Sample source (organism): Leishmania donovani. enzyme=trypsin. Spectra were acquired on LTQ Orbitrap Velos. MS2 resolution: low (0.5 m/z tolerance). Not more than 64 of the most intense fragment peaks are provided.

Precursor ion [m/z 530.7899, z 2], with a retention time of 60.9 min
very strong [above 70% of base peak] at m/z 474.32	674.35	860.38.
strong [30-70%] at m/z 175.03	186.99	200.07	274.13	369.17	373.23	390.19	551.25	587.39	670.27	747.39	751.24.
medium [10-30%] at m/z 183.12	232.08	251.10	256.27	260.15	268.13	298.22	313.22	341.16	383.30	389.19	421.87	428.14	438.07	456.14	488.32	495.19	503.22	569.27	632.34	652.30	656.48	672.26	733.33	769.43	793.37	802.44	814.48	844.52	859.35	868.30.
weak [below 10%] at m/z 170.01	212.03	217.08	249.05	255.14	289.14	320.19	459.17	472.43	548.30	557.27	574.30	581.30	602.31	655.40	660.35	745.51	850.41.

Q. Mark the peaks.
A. [(175.03, "y1"), (274.13, "y2"), (373.23, "y3"), (474.32, "y4"), (587.39, "y5"), (674.35, "y6"), (860.38, "y8"), (183.12, "b2-H2O"), (369.17, "b4-H2O"), (456.14, "b5-H2O"), (569.27, "b6-H2O"), (670.27, "b7-H2O"), (769.43, "b8-H2O"), (660.35, "a7")]

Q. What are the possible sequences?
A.
1. EAGESLTVVR (confidence 0.99)